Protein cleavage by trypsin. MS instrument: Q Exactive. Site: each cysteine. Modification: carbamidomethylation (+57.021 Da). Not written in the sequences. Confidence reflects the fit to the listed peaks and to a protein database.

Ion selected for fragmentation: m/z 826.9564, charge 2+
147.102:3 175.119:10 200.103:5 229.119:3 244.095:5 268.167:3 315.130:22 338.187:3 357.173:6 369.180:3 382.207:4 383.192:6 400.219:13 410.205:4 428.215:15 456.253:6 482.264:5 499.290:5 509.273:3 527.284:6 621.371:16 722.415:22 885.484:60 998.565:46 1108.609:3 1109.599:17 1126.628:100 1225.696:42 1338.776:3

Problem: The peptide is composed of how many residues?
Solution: It contains 15 residues.

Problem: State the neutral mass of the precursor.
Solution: 1651.898 Da, obtained as 2 × (m/z − 1.00728).

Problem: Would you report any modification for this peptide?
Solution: No modifications to list.

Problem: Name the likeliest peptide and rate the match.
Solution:
  AGADLVQLYTGLIYR (prob. 99%)

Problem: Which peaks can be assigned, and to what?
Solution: 175.119 y1 | 200.103 b3 | 229.119 int. DL | 244.095 int. GAD | 315.130 b4 | 338.187 y2 | 400.219 a5 | 410.205 b5-H2O | 428.215 b5 | 499.290 a6 | 509.273 b6-H2O | 527.284 b6 | 621.371 y5 | 722.415 y6 | 885.484 y7 | 998.565 y8 | 1108.609 y9-H2O | 1109.599 y9-NH3 | 1126.628 y9 | 1225.696 y10 | 1338.776 y11

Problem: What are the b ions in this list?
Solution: b3, b4, b5 and b6.

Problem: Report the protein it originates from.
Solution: Dihydroorotate dehydrogenase (quinone) (pyrD, Q57F47), residues 308 to 322.